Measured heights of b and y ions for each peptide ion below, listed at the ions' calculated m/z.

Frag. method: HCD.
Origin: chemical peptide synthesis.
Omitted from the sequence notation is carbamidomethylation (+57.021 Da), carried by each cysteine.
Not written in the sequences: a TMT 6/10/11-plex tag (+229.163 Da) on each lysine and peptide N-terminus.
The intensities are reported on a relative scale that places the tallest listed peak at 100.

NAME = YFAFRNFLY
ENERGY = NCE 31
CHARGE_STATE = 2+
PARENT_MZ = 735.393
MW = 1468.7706
• 644.856:100 <b8++>
• 1077.552:88 <y8>
• 588.314:63 <b7++>
• 611.339:46 <b3>
• 393.234:42 <b1>
• 457.758:31 <b5++>
• 930.483:31 <y7>
• 514.779:30 <b6++>
• 758.407:28 <b4>
• 540.302:27 <b2>
• 295.165:19 <y2>
• 182.081:18 <y1>
$$$$

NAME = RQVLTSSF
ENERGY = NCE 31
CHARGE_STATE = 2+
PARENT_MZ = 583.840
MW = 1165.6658
• 501.301:100 <b7++>
• 253.118:66 <y2>
• 457.785:62 <b6++>
• 166.086:54 <y1>
• 414.269:43 <b5++>
• 726.482:32 <b4>
• 363.745:30 <b4++>
• 914.562:30 <b6>
• 827.530:23 <b5>
• 613.398:17 <b3>
• 1001.594:14 <b7>
• 340.150:13 <y3>
• 386.271:12 <b1>
• 514.330:6 <b2>
• 441.198:5 <y4>
• 554.282:3 <y5>
$$$$

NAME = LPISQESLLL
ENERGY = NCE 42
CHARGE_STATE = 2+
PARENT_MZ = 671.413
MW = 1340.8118
• 553.391:100 <b3>
• 343.254:84 <b1>
• 640.423:47 <b4>
• 984.556:31 <b7>
• 768.482:29 <b5>
• 897.524:23 <b6>
• 440.307:16 <b2>
• 245.186:15 <y2>
• 132.102:4 <y1>
• 1097.640:3 <b8>
$$$$

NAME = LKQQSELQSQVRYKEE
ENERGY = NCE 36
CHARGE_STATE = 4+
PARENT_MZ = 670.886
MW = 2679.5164
• 586.856:100 <b6++>
• 634.361:100 <y3>
• 478.818:67 <b4++>
• 643.398:67 <b7++>
• 707.427:67 <b8++>
• 862.954:67 <y12++>
• 350.760:33 <b2++>
• 414.789:33 <b3++>
• 754.917:33 <y10++>
• 780.097:33 <y15+++>
• 797.424:33 <y4>
$$$$

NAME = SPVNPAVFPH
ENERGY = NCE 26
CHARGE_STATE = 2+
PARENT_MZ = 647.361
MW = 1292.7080
• 253.130:100 <y2>
• 1041.593:46 <b8>
• 894.525:33 <b7>
• 400.198:27 <y3>
• 156.077:22 <y1>
• 627.366:12 <b4>
• 795.456:9 <b6>
• 317.202:5 <b1>
• 499.266:3 <y4>
• 667.356:3 <y6>
• 513.323:2 <b3>
• 977.520:1 <y9>
$$$$

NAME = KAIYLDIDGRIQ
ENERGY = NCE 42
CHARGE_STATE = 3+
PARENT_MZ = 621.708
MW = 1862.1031
• 473.283:100 <y4>
• 581.865:87 <b6++>
• 329.736:64 <b2++>
• 386.278:60 <b3++>
• 294.218:35 <b1++>
• 467.810:35 <b4++>
• 701.394:30 <y6>
• 147.076:24 <y1>
• 587.428:19 <b1>
• 695.921:15 <b8++>
• 816.421:15 <y7>
• 260.160:12 <y2>
• 588.310:12 <y5>
• 524.352:11 <b5++>
• 658.465:10 <b2>
• 929.505:9 <y8>
• 1092.568:9 <y9>
• 724.432:7 <b9++>
• 638.407:5 <b7++>
• 771.549:5 <b3>
• 1276.690:5 <y11>
• 416.262:4 <y3>
• 934.613:3 <b4>
• 1162.724:3 <b6>
• 1205.652:2 <y10>
$$$$

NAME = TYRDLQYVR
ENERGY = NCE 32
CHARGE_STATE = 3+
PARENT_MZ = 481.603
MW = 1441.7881
• 175.119:100 <y1>
• 585.311:93 <b7++>
• 383.208:64 <b4++>
• 503.780:64 <b6++>
• 565.309:56 <y4>
• 634.845:49 <b8++>
• 437.251:47 <y3>
• 678.393:36 <y5>
• 325.695:22 <b3++>
• 494.281:21 <b2>
• 793.420:21 <y6>
• 331.218:18 <b1>
• 439.750:12 <b5++>
• 274.187:11 <y2>
• 556.796:10 <y8++>
• 1169.615:8 <b7>
• 475.264:6 <y7++>
$$$$